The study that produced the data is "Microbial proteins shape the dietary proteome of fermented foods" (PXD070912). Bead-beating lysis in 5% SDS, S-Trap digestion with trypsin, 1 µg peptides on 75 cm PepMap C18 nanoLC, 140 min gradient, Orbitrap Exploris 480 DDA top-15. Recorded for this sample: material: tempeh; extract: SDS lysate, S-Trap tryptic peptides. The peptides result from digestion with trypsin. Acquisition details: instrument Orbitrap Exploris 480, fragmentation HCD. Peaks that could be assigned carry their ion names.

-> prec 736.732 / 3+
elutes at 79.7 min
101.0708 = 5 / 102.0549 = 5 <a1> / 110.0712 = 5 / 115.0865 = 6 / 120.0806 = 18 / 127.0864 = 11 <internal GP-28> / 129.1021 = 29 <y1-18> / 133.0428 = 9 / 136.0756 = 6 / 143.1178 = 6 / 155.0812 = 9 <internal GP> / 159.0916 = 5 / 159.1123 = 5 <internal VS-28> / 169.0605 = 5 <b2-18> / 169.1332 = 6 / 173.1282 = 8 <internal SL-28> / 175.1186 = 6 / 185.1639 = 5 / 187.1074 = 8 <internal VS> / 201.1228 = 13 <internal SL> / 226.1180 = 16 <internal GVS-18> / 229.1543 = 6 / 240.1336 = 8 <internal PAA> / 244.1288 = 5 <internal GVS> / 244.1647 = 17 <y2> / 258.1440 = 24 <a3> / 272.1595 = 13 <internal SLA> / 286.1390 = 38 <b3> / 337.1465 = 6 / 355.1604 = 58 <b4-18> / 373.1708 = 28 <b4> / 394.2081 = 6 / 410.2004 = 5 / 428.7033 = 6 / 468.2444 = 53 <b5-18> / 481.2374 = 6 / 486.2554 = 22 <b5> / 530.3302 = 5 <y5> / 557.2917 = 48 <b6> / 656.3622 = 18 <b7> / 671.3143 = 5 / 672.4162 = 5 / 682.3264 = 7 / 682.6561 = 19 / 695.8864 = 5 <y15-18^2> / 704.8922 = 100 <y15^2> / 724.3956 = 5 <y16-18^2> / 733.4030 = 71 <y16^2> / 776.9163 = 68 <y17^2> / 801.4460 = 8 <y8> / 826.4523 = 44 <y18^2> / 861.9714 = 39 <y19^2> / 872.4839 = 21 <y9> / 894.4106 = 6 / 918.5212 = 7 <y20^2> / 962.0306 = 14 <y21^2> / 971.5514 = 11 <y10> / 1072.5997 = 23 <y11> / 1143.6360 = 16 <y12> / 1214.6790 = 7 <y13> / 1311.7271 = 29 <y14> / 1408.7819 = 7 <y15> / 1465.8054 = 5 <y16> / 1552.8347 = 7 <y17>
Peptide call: (ac)-SGVSLAVSGPPAATVAEAAGTKPK
Posterior probability: 99%
Elemental formula: C96H162N26O33
Calculated monoisotopic mass: 2207.1798 Da
Measured neutral mass: 2207.174 Da
Stretches of unproven order: S1-V3, E17-A19, G20-K22, P23-K24